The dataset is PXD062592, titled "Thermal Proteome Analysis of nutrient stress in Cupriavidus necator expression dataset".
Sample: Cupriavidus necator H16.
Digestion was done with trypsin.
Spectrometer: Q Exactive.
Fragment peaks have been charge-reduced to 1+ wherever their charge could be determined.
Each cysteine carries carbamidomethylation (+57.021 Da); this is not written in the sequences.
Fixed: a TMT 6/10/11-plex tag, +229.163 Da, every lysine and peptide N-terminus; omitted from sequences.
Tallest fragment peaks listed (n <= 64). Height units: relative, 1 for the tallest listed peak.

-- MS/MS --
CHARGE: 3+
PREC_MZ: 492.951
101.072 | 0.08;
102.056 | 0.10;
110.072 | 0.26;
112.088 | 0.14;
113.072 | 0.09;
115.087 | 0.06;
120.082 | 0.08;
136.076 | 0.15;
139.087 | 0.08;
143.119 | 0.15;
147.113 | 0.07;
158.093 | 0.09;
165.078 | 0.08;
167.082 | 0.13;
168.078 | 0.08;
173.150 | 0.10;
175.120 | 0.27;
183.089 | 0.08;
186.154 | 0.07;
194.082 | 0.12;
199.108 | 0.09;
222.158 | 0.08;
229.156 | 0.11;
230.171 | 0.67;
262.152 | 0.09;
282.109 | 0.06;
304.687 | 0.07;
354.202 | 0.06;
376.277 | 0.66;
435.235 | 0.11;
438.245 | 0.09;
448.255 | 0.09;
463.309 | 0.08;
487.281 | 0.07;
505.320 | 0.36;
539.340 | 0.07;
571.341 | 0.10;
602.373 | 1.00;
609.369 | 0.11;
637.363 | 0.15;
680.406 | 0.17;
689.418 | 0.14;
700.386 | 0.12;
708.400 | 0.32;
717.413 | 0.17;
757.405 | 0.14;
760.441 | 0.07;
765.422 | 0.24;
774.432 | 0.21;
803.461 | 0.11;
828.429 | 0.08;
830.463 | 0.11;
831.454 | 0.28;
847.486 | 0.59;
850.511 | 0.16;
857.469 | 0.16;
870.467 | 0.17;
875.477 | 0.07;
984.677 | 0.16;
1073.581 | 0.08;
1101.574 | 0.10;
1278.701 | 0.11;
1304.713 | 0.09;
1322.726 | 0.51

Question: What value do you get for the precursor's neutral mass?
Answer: M = (m/z − 1.00728) × 3 = 1475.831 Da.

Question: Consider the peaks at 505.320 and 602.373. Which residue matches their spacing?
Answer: It works out to 97.053, which fits proline (P) (residue mass 97.053).

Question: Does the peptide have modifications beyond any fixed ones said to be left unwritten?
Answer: The answer is no.

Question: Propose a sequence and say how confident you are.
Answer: RTTEGTPEK
ID confidence: 99%
Could also be: none

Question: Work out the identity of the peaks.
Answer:
| m/z | ion |
|---|---|
| 102.056 | imm(E) |
| 112.088 | imm(R-NH3) |
| 230.171 | whole tag |
| 376.277 | y1 |
| 438.245 | b6++ |
| 487.281 | p-NH3+++ |
| 505.320 | y2 |
| 571.341 | b3-NH3 |
| 602.373 | y3 |
| 689.418 | a4 |
| 700.386 | b4-NH3 |
| 717.413 | b4 |
| 757.405 | b5-NH3 |
| 760.441 | y5 |
| 774.432 | b5 |
| 847.486 | a6 |
| 857.469 | b6-H2O |
| 875.477 | b6 |
| 1073.581 | y8-H2O |
| 1101.574 | b8 |

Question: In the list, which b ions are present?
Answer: b4, b5, b6 and b8.

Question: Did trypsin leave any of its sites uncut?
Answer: 1 missed: after R1.

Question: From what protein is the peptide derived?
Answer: OmpA family protein (E6A55_05010, A0AAE5ZCC5), residues 277 to 285 (not unique: other genes encoding it, 1).

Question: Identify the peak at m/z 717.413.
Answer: It is b4 at m/z 717.413: the first 4 residues (RTTE), charge 1+.